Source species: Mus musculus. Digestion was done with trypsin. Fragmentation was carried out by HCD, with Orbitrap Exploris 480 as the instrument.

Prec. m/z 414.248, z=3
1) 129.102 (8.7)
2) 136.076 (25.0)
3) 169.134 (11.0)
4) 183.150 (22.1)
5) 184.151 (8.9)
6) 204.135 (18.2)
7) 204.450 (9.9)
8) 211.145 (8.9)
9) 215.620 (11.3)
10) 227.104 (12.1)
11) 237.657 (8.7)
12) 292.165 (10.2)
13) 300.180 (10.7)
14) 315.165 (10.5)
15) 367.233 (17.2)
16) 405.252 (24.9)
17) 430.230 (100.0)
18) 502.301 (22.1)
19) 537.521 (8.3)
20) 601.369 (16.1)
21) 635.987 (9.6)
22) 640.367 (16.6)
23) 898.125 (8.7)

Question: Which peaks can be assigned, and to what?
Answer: y2 +GK 204.135, y4 +PE 430.230, y4^2+ 215.620, y6 +PL 640.367, b2 +YK 292.165, b3 +L 405.252, b4 +P 502.301, b5 +V 601.369, y1-H2O 129.102, y3-H2O 315.165, internal LP-CO 183.150, internal LP 211.145, internal PE 227.104, imm(Y) 136.076

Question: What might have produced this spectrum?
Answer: YKLPVPLPEGK (secure)

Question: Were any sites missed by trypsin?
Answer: Number missed: 1, directly after K2.

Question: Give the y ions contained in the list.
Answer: y2, y4 and y6.